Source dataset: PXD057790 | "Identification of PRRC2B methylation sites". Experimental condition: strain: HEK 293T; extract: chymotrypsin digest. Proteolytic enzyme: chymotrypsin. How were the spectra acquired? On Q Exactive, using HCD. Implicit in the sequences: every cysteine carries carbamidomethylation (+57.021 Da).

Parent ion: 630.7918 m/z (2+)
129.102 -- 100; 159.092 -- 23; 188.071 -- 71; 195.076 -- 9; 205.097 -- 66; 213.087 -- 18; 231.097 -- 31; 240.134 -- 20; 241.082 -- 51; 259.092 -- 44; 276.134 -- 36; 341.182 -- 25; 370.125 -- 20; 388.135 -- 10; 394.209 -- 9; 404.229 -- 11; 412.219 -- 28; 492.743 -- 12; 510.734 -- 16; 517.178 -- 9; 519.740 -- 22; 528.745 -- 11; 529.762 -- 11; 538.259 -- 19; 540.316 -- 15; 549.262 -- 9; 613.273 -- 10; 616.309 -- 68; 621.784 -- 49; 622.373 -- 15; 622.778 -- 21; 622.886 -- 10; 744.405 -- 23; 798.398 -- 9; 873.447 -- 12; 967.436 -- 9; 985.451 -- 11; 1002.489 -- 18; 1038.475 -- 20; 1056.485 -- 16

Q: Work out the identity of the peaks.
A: W immonium (159.092), y1 (205.097), int(PD) (213.087), a2 (231.097), b2-H2O (241.082), b2 (259.092), y2 (276.134), int(KPD) (341.182), b3-H2O (370.125), b3 (388.135), y3 (404.229), int(PDKA) (412.219), y8-H2O++ (492.743), b4 (517.178), b9-H2O++ (519.740), b9++ (528.745), y5 (616.309), precursor-H2O++ (621.784), y6 (744.405), y7 (873.447), b8-H2O (967.436), b8 (985.451), y8 (1002.489), b9-H2O (1038.475), b9 (1056.485)

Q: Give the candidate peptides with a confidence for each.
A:
  EEEEKPDKAW	99%

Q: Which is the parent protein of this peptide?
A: Protein PRRC2B (PRRC2B, Q5JSZ5), residues 1021 to 1030.

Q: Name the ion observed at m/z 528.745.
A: You are looking at b9++ at m/z 528.745, which corresponds to the first 9 residues (EEEEKPDKA), charge 2+.

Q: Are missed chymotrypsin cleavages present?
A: No site was missed.